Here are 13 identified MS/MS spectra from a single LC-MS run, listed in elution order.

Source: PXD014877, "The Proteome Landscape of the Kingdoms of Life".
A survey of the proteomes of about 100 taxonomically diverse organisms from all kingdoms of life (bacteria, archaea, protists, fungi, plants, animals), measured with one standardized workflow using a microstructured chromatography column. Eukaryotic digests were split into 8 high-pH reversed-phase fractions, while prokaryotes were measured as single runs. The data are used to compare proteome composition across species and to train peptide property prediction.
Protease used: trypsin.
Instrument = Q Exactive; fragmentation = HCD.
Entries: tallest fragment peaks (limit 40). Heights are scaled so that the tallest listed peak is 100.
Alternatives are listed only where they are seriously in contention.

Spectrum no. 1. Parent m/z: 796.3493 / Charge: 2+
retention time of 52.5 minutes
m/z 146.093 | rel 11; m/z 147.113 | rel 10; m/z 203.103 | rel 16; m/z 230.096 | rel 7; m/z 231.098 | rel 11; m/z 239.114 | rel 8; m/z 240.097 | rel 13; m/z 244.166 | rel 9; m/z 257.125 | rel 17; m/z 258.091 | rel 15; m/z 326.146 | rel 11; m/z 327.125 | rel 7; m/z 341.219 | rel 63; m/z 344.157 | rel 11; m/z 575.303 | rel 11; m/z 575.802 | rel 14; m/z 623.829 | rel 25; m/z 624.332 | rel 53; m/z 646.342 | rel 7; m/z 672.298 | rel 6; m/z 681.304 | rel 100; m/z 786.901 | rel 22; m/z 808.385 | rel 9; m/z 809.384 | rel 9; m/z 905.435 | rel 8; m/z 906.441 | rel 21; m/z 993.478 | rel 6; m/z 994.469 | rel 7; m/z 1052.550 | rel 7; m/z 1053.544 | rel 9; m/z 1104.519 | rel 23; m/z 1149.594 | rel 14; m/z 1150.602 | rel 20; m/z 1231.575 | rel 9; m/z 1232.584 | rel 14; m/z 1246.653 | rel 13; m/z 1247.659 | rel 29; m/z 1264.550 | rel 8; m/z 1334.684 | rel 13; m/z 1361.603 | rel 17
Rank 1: TEPC[Carbamidomethyl]SENQGDDLVK [90%]
PTMs: carbamidomethylation on C4; Molecular formula: C63H102N18O28S; Observed mass: 1590.684 Da
What each peak is: 147.113 = y1; 203.103 = a2; 231.098 = b2; 646.342 = y6; 672.298 = y12-H2O^2+; 681.304 = y12^2+; 1104.519 = y10; 1264.550 = y11; 1361.603 = y12

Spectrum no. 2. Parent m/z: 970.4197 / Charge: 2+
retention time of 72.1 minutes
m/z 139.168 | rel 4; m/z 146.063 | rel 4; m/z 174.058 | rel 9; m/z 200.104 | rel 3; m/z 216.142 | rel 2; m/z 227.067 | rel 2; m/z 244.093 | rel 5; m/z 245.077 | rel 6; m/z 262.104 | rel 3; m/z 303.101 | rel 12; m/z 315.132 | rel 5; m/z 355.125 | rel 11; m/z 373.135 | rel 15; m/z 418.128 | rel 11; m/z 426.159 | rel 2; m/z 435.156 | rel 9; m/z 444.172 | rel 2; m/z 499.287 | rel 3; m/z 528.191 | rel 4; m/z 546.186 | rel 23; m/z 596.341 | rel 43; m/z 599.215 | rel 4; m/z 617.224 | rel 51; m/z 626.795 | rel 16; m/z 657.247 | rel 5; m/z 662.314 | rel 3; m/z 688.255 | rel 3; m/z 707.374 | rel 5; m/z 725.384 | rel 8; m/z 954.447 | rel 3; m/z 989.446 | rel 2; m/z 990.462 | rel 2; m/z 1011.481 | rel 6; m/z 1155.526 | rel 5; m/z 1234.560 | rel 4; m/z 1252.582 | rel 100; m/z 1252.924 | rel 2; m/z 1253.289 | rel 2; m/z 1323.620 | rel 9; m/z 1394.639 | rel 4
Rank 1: [Acetyl]-MEDQAAPGSGGGDEPPGPTK [99%]
PTMs: acetylation on the N-terminus; Molecular formula: C79H122N22O33S; Observed mass: 1938.825 Da
What each peak is: 146.063 = a1; 174.058 = b1; 200.104 = internal QA; 227.067 = internal ED-H2O; 244.093 = internal DQ; 245.077 = internal ED; 303.101 = b2; 315.132 = internal DQA; 355.125 = internal EDQ-H2O; 373.135 = internal EDQ; 418.128 = b3; 444.172 = internal EDQA; 499.287 = y5; 546.186 = b4; 596.341 = y6; 599.215 = b5-H2O; 617.224 = b5; 626.795 = y14^2+; 662.314 = y15^2+; 688.255 = b6; 707.374 = y7-H2O; 725.384 = y7; 954.447 = y10; 1011.481 = y11; 1155.526 = y13; 1234.560 = y14-H2O; 1252.582 = y14; 1323.620 = y15

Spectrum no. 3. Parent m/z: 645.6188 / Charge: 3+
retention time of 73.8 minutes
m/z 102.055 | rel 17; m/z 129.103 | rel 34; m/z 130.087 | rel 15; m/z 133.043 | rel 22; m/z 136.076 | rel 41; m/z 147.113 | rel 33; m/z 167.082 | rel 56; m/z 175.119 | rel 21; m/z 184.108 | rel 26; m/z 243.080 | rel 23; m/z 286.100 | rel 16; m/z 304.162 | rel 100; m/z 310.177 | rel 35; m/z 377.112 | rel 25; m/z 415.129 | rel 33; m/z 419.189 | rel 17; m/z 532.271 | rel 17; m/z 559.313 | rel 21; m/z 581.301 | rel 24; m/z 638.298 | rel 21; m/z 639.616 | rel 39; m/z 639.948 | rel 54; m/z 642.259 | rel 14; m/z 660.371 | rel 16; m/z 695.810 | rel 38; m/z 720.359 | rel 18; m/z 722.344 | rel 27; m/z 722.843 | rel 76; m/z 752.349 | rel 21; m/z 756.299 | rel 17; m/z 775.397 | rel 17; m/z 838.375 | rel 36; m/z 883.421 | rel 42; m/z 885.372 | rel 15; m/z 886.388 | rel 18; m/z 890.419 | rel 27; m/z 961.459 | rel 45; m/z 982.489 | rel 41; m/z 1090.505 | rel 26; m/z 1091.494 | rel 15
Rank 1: QMGDLDNAEADDKLDER [99%]
PTMs: none; Molecular formula: C76H123N23O34S; Observed mass: 1933.835 Da
What each peak is: 102.055 = imm E; 175.119 = y1; 243.080 = b2-NH3; 304.162 = y2; 415.129 = b4-NH3; 419.189 = y3; 532.271 = y4; 638.298 = y11^2+; 639.616 = parent-H2O^3+; 639.948 = parent-NH3^3+; 642.259 = b6-H2O; 660.371 = y5; 695.810 = y12^2+; 752.349 = y13^2+; 756.299 = b7-H2O; 775.397 = y6; 838.375 = y15^2+; 890.419 = y7; 961.459 = y8; 1090.505 = y9

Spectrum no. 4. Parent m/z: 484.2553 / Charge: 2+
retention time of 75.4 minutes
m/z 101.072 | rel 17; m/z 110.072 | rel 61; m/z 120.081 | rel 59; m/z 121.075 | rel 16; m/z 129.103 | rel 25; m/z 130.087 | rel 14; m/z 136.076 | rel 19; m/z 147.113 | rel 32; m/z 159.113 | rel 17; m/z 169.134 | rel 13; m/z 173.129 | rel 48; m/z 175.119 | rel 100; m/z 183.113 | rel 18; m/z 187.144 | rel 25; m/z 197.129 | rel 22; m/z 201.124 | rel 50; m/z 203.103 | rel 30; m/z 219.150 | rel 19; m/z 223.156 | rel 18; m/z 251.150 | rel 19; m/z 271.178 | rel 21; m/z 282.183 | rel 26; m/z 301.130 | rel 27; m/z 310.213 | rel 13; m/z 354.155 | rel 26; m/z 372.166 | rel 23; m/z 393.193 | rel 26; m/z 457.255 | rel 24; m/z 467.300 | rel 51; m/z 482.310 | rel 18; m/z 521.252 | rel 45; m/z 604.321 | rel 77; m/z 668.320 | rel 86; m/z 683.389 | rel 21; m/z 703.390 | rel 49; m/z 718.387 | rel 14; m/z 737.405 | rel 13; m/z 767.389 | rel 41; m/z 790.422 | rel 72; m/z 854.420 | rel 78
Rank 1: ISVFQAM[Oxidation]R [99%]
PTMs: oxidation on M7; Molecular formula: C42H70N12O12S; Observed mass: 966.496 Da
What each peak is: 101.072 = imm Q; 120.081 = imm F; 173.129 = a2; 175.119 = y1; 183.113 = b2-H2O; 201.124 = b2; 282.183 = b3-H2O; 393.193 = y3; 457.255 = y4-CH4SO; 521.252 = y4; 604.321 = y5-CH4SO; 668.320 = y5; 703.390 = y6-CH4SO; 767.389 = y6; 790.422 = y7-CH4SO; 854.420 = y7

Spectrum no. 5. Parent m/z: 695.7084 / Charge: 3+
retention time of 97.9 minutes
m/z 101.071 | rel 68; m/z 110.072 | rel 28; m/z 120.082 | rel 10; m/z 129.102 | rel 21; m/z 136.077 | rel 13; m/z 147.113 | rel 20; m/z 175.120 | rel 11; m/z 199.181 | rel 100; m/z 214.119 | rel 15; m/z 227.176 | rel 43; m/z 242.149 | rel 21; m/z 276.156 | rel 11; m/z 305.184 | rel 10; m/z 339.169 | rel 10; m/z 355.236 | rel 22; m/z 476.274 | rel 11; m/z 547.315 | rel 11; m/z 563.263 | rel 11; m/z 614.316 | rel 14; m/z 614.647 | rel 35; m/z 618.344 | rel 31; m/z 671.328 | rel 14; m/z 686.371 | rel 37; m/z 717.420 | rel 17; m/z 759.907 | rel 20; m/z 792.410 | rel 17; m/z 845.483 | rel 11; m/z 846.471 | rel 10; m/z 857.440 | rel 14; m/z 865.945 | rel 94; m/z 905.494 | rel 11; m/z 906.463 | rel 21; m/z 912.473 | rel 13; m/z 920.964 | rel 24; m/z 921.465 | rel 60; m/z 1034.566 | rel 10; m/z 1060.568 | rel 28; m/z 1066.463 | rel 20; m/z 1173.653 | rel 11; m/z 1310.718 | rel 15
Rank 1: LIQPDHAHISQQVAASLEK [99%]
PTMs: none; Molecular formula: C91H149N27O29; Observed mass: 2084.103 Da
What each peak is: 101.071 = imm Q; 110.072 = imm H; 129.102 = y1-H2O; 147.113 = y1; 199.181 = a2; 227.176 = b2; 242.149 = internal IQ; 276.156 = y2; 355.236 = b3; 476.274 = y4; 547.315 = y5; 618.344 = y6; 671.328 = internal PDHAHI; 686.371 = b6-H2O; 717.420 = y7; 759.907 = y14^2+; 845.483 = y8; 857.440 = y16-NH3^2+; 865.945 = y16^2+; 905.494 = b17^2+; 912.473 = b8; 920.964 = y17-H2O^2+; 921.465 = y17-NH3^2+; 1060.568 = y10; 1173.653 = y11; 1310.718 = y12

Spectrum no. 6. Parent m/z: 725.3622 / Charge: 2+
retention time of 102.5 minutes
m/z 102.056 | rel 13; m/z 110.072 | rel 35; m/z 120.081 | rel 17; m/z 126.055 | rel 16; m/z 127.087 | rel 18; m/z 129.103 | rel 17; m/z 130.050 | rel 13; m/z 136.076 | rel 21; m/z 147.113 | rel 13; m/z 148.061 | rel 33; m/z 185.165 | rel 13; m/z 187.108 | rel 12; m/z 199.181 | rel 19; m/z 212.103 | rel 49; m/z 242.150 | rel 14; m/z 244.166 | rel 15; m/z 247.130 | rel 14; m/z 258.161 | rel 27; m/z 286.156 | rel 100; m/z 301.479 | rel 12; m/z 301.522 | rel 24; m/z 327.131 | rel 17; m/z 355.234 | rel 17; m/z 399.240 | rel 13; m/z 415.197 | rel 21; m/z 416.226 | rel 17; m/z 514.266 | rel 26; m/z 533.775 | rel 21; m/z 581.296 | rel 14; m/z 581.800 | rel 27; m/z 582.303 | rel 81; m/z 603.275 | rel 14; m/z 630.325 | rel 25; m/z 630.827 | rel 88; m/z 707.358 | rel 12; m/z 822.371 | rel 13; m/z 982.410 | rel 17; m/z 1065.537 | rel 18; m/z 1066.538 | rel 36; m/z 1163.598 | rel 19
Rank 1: IIQLC[Carbamidomethyl]DGIM[Oxidation]ASGR [90%]
PTMs: carbamidomethylation on C5 and oxidation on M9; Molecular formula: C59H104N18O20S2; Observed mass: 1448.710 Da
What each peak is: 199.181 = a2; 355.234 = b3; 603.275 = y11-H2O^2+; 707.358 = y7; 822.371 = y8; 982.410 = y9

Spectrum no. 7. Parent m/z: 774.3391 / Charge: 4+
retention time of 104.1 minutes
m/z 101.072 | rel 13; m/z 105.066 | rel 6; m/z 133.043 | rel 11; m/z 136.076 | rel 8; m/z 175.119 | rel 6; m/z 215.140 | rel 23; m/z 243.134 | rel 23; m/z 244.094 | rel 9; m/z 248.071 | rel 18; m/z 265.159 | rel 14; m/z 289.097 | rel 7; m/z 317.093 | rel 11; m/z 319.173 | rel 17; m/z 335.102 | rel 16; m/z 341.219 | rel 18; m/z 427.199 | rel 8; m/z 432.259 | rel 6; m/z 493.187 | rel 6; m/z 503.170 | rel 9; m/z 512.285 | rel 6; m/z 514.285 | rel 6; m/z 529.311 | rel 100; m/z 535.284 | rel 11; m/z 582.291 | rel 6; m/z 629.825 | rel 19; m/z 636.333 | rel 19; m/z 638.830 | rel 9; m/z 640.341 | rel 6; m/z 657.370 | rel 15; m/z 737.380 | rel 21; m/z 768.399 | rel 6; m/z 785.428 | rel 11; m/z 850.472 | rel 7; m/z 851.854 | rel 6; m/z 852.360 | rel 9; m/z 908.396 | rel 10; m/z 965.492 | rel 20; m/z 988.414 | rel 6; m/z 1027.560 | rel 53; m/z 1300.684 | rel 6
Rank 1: LEYNGQTWHEHC[Carbamidomethyl]FIC[Carbamidomethyl]SSC[Carbamidomethyl]QQPIGSR [90%]
PTMs: carbamidomethylation on C12, carbamidomethylation on C15 and carbamidomethylation on C18; Molecular formula: C131H192N40O42S3; Observed mass: 3093.327 Da
What each peak is: 101.072 = imm Q; 133.043 = imm C(cam); 136.076 = imm Y; 175.119 = y1; 215.140 = a2; 243.134 = b2; 248.071 = internal C[Carbamidomethyl]S; 265.159 = y5^2+; 289.097 = internal C[Carbamidomethyl]Q; 317.093 = internal C[Carbamidomethyl]SS-H2O; 319.173 = y3; 335.102 = internal C[Carbamidomethyl]SS; 432.259 = y4; 512.285 = y5-NH3; 529.311 = y5; 640.341 = y6-NH3; 657.370 = y6; 768.399 = y7-NH3; 785.428 = y7; 851.854 = b13^2+; 852.360 = b13^2+ isotope; 908.396 = b14^2+; 988.414 = b15^2+

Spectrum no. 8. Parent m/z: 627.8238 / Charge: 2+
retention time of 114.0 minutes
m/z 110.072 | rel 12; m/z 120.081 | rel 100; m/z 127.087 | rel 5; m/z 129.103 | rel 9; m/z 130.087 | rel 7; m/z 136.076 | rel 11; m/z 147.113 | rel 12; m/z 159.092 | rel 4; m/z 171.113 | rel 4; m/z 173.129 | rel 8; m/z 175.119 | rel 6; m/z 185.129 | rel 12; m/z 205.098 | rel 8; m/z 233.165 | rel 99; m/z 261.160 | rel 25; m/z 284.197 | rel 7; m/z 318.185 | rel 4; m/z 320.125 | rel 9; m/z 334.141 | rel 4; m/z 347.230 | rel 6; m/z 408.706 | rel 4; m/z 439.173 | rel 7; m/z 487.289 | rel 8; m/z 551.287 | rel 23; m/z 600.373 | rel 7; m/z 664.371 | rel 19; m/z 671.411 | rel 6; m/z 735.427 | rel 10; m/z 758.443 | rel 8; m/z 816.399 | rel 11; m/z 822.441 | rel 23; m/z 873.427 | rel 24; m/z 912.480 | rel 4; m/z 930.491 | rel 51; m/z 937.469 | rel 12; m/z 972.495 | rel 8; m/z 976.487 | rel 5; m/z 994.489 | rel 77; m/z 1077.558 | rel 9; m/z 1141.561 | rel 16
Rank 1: LFGDSALGM[Oxidation]SIK [99%]
PTMs: oxidation on M9; Molecular formula: C55H91N13O18S; Observed mass: 1253.633 Da
What each peak is: 120.081 = imm F; 129.103 = y1-H2O; 130.087 = y1-NH3; 147.113 = y1; 171.113 = internal LG; 185.129 = internal AL; 205.098 = internal FG; 233.165 = a2; 261.160 = b2; 318.185 = b3; 320.125 = internal FGD; 347.230 = y3; 487.289 = y5-CH4SO; 551.287 = y5; 600.373 = y6-CH4SO; 664.371 = y6; 671.411 = y7-CH4SO; 758.443 = y8-CH4SO; 822.441 = y8; 930.491 = y10-CH4SO; 937.469 = y9; 976.487 = y10-H2O; 994.489 = y10; 1077.558 = y11-CH4SO; 1141.561 = y11

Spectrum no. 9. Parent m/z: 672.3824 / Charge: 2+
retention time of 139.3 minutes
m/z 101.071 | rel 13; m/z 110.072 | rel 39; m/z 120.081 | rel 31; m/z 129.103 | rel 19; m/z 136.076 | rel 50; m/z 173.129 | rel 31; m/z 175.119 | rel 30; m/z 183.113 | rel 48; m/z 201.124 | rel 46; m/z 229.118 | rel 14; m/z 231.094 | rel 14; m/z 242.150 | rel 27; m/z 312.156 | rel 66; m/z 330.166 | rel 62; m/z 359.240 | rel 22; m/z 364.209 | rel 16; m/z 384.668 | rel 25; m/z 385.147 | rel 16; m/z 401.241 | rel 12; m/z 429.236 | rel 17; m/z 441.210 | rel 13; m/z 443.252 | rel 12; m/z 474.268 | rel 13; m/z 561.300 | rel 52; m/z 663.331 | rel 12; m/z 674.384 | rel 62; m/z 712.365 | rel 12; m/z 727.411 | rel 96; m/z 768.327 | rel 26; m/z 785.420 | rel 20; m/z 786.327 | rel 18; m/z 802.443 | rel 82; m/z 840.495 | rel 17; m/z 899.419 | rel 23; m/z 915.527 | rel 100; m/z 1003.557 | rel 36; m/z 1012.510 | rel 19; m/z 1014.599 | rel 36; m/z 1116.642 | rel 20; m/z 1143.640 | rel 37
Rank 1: VTEVLQLSDALR [99%]
PTMs: none; Molecular formula: C58H102N16O20; Observed mass: 1342.750 Da
What each peak is: 101.071 = imm Q; 173.129 = a2; 175.119 = y1; 183.113 = b2-H2O; 201.124 = b2; 229.118 = internal EV; 242.150 = internal LQ; 312.156 = b3-H2O; 330.166 = b3; 359.240 = y3; 401.241 = a4; 429.236 = b4; 443.252 = internal TEVL; 474.268 = y4; 561.300 = y5; 674.384 = y6; 785.420 = y7-NH3; 802.443 = y7; 915.527 = y8; 1014.599 = y9; 1143.640 = y10
Another precursor seems to contribute: HTSTGSQSIIYIPQDIVR, 3+, precursor 672.36. Ions: 727.411 = y6; 840.495 = y7; 899.419 = b9; 1003.557 = y8; 1012.510 = b10; 1116.642 = y9

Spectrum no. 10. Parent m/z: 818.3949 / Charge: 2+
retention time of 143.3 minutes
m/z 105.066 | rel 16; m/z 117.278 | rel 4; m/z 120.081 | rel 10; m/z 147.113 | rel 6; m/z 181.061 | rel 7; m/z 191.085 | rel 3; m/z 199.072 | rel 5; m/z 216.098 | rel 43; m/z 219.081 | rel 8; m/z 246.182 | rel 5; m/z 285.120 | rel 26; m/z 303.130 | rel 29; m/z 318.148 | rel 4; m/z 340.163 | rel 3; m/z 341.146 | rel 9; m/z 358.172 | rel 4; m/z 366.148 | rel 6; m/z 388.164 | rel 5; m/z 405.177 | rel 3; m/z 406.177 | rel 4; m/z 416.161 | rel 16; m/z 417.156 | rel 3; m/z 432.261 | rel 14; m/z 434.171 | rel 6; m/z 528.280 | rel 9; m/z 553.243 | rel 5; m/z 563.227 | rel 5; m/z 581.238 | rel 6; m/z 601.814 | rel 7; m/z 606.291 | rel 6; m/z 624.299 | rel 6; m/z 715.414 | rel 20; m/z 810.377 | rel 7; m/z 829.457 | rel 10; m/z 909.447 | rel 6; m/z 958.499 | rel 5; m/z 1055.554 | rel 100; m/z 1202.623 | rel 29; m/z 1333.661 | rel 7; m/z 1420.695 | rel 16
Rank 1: SQSMFPENPSVWVK [99%]
PTMs: none; Molecular formula: C74H110N18O22S; Observed mass: 1634.775 Da
What each peak is: 120.081 = imm F; 147.113 = y1; 191.085 = internal SM-CO; 199.072 = b2-NH3; 216.098 = b2; 219.081 = internal SM; 246.182 = y2; 285.120 = b3-H2O; 303.130 = b3; 341.146 = internal PEN; 366.148 = internal SMF; 406.177 = a4; 416.161 = b4-H2O; 432.261 = y3; 434.171 = b4; 528.280 = y9^2+; 553.243 = a5; 563.227 = b5-H2O; 581.238 = b5; 601.814 = y10^2+; 624.299 = internal PENPSV; 715.414 = y6; 829.457 = y7; 958.499 = y8; 1055.554 = y9; 1202.623 = y10; 1333.661 = y11; 1420.695 = y12

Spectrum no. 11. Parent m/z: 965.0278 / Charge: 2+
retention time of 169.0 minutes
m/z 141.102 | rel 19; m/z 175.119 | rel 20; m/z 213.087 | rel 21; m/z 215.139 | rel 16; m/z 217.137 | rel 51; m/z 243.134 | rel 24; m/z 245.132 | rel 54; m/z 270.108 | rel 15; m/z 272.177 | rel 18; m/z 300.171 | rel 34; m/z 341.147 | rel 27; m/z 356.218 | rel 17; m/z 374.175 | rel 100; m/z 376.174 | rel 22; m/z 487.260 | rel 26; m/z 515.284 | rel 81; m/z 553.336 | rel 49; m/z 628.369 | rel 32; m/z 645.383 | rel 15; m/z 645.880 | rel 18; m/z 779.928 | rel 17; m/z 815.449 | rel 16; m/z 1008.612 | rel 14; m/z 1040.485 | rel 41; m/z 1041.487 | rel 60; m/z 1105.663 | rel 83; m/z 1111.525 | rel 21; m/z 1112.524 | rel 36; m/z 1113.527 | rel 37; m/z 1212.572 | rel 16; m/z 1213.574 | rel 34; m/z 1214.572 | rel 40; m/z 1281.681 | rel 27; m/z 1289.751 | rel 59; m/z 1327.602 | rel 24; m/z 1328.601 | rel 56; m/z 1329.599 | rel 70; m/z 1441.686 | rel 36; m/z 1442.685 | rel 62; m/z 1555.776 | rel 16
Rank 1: LWAGPDPSPPALVLPAEAK [90%]
PTMs: none; Molecular formula: C91H141N21O25; Observed mass: 1928.041 Da
What each peak is: 270.108 = internal GPD; 272.177 = a2; 300.171 = b2; 341.147 = internal AGPD; 515.284 = y5; 553.336 = y11^2+; 628.369 = y6; 645.383 = y13^2+; 645.880 = y13^2+ isotope; 779.928 = y16^2+; 815.449 = y17^2+; 1008.612 = y10; 1105.663 = y11; 1289.751 = y13

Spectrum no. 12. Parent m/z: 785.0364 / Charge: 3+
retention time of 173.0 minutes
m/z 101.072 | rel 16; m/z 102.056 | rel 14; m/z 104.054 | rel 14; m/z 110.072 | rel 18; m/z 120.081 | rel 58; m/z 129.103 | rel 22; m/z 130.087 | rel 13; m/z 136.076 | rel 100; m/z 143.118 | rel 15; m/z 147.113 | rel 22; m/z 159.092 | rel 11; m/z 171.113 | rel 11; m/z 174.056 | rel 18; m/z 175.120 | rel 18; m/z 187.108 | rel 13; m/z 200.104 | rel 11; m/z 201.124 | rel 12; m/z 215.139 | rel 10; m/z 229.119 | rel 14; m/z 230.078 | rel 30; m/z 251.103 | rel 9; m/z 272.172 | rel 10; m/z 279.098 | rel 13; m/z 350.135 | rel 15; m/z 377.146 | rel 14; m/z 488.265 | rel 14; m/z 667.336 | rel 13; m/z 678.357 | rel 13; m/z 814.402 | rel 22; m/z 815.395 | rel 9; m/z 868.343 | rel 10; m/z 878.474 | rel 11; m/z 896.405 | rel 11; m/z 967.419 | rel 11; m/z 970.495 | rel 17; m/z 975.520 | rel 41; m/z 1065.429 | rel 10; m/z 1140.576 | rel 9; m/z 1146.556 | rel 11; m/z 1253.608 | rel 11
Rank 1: DNFYSASTTLDYPSLGLMTEK [90%]
PTMs: none; Molecular formula: C104H157N23O37S; Observed mass: 2352.087 Da
What each peak is: 102.056 = imm E; 104.054 = imm M; 120.081 = imm F; 129.103 = y1-H2O; 130.087 = y1-NH3; 136.076 = imm Y; 143.118 = internal LG-CO; 147.113 = y1; 171.113 = internal LG; 201.124 = internal SL; 215.139 = internal TL; 229.119 = internal LD; 230.078 = b2; 251.103 = internal YS; 279.098 = internal DY; 377.146 = b3; 488.265 = y9^2+; 678.357 = y6; 868.343 = b8-H2O; 878.474 = y8; 975.520 = y9; 1253.608 = y11

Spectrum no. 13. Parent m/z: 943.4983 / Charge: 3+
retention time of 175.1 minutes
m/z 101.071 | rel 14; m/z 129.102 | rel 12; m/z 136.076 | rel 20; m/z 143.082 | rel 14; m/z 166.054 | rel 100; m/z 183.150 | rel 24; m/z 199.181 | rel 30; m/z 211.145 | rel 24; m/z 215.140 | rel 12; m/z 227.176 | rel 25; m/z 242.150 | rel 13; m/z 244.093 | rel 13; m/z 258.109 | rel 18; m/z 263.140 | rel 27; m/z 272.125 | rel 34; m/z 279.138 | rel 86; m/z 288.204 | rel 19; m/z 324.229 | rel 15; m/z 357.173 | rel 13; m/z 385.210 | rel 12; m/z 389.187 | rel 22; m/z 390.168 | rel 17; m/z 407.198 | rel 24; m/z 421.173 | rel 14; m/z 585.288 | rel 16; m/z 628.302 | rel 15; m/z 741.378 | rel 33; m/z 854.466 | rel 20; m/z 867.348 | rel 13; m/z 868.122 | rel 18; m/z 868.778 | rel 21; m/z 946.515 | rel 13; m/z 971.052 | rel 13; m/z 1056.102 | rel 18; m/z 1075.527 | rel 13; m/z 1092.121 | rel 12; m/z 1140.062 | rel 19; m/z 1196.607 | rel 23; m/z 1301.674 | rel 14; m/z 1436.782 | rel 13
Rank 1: LLPLLEEVSC[Carbamidomethyl]THPDPVIQELAADLR [90%]
PTMs: carbamidomethylation on C10; Molecular formula: C125H206N32O40S; Observed mass: 2827.473 Da
What each peak is: 101.071 = imm Q; 199.181 = a2; 227.176 = b2; 258.109 = internal AAD; 288.204 = y2; 324.229 = b3; 385.210 = y7-H2O^2+; 1075.527 = y19^2+; 1140.062 = y20^2+; 1196.607 = y21^2+; 1301.674 = y23^2+; 1436.782 = y13